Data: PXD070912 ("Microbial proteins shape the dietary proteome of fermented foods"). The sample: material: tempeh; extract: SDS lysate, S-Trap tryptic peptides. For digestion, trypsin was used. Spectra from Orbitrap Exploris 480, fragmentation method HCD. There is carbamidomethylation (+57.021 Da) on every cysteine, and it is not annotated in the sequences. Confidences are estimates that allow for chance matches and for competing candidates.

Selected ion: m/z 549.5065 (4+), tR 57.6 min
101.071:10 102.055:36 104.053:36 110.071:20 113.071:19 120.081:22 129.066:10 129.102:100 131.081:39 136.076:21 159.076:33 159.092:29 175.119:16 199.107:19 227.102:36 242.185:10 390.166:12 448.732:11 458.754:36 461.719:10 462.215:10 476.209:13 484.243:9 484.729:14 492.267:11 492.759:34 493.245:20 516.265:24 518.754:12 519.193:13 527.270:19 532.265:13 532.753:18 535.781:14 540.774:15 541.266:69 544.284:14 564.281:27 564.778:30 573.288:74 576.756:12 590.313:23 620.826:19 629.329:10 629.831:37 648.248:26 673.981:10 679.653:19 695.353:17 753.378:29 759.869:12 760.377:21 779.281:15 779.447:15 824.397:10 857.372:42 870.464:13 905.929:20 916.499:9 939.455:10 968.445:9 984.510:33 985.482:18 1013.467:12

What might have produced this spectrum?
GTPEYEEMINN(deam)HEKAYLR - 90% or GTPEYEEMIN(deam)NHEKAYLR - 10%
The peaks do not settle the modification site.

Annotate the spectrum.
102.06 (immonium E); 104.05 (immonium M); 110.07 (immonium H); 131.08 (a(2)+); 136.08 (immonium Y); 159.08 (b(2)+); 175.12 (y(1)+); 390.17 (int(PEY)); 458.75 (y(7)++); 516.27 (y(8)++); 564.28 (y(9)-H2O++); 564.78 (y(9)-NH3++); 573.29 (y(9)++); 620.83 (y(10)-H2O++); 629.83 (y(10)++); 648.25 (int(PEYEE)); 679.65 (y(16)+++); 695.35 (y(11)++); 759.87 (y(12)++); 760.38 (y(12)++ isotope); 779.45 (y(6)+); 824.40 (y(13)++); 905.93 (y(14)++); 916.50 (y(7)+)

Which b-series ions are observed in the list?
b2.

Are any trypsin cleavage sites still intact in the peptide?
1; cleavage was missed after K14.

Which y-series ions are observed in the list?
y1, y6, y7, y8, y9, y10, y11, y12, y13, y14 and y16.

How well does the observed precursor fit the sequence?
The theoretical m/z is 549.5073, which gives an error of -1.5 ppm.